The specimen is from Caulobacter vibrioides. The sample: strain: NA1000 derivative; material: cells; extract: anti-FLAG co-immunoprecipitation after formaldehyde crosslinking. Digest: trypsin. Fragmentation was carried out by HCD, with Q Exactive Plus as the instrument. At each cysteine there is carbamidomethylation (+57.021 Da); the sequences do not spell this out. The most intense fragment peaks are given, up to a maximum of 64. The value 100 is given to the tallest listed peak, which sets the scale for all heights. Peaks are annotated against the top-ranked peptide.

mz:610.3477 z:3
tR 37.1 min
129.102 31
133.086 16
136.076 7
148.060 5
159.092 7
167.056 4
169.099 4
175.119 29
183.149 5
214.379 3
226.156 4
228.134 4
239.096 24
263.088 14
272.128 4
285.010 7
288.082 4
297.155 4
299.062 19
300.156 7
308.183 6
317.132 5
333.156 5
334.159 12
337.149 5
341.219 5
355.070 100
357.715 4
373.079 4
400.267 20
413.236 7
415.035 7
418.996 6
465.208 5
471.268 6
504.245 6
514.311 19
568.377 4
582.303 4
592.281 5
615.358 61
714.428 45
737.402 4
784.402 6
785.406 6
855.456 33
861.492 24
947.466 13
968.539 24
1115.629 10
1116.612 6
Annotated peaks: 175.12 y1 | 400.27 y3 | 514.31 y4 | 615.36 y5 | 308.18 y5++ | 714.43 y6 | 357.72 y6++ | 861.49 y7 | 737.40 y13++ | 568.38 b5 | 855.46 b8 | 968.54 b9 | 226.16 b4-H2O++ | 228.13 int(VQ) | 288.08 int(GDD) | 341.22 int(VQL)
Proposed peptide: KVQLVGDDLFVTNPKR, probability 0.99
Modified residues: none; Elemental formula: C82H137N23O24; Precursor error: +0.3 ppm; Bond coverage: 9 of 15; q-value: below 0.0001; Taxon: Caulobacter vibrioides; Observed mass: 1828.021 Da